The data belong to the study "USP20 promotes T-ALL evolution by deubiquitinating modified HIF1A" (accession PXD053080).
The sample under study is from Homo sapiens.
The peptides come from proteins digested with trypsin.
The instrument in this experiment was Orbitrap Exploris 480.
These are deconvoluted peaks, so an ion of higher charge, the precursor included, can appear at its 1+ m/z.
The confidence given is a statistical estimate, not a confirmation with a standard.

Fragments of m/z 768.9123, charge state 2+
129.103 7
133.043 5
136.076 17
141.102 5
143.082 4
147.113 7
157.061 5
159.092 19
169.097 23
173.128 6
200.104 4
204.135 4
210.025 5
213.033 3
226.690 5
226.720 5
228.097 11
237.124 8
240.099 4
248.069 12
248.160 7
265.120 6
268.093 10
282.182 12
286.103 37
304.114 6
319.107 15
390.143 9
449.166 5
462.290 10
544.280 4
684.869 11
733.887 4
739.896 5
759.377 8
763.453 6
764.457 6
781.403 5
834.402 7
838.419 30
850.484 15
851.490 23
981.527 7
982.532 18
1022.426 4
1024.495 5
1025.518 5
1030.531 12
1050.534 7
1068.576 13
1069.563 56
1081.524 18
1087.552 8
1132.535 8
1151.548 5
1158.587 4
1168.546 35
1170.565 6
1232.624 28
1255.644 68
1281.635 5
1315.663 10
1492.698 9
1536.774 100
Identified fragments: 147.113 -> y1+ +K; 834.402 -> y8+; 1030.531 -> y10+ +PV; 1087.552 -> y11+ +G; 544.280 -> y11++; 1158.587 -> y12+ +A; 1255.644 -> y13+ +P; 684.869 -> y14++ +L; 169.097 -> b2+ +PA; 282.182 -> b3+ +L; 129.103 -> y1-H2O+; 759.377 -> y7-H2O+; 141.102 -> a2+; 159.092 -> immonium W
Top hit: PALPAGPVGASSWQAK
Match confidence: probable, 90%
Formula: C70H109N19O20; Explained intensity: 23%; Backbone bonds with an ion: 7 of 15; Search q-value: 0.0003; From protein: G2 and S phase-expressed protein 1 (GTSE1, Q9NYZ3); Residues: 383-398; Precursor neutral mass: 1535.810 Da